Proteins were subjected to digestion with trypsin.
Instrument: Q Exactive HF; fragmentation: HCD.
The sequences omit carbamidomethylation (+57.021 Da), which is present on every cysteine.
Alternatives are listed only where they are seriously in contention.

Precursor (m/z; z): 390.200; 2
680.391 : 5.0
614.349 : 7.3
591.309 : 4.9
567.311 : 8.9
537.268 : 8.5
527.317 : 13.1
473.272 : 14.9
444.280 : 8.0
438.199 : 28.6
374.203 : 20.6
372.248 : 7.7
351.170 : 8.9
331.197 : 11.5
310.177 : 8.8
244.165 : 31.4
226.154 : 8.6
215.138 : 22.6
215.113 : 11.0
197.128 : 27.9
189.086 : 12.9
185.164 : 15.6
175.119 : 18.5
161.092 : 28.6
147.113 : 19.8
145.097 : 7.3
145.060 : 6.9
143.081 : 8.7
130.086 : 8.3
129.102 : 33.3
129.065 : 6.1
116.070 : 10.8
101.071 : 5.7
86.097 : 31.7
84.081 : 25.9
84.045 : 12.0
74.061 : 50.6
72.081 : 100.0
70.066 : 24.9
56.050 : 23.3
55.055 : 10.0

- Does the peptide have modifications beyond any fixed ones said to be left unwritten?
  Yes; oxidation on M3.

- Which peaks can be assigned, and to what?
  Imm-P 70.066, a1 74.061, Imm-K-NH3 84.081, Imm-L/I 86.097, y1-H2O 129.102, y1-NH3 130.086, y1 147.113, a2 161.092, b2 189.086, y2-H2O 226.154, y2 244.165, y3 331.197, y4 444.280, y5-CH4SO 527.317, y5 591.309, y6-CH4SO 614.349

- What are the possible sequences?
  TSM[+15.9949]LSPK
Confidence: 99%
Could also be: none found

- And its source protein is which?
  Vacuolar protein sorting-associated protein 35 (VPS35, Q96QK1), residues 55 to 61.

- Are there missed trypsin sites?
  Count: 0.

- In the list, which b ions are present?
  b2.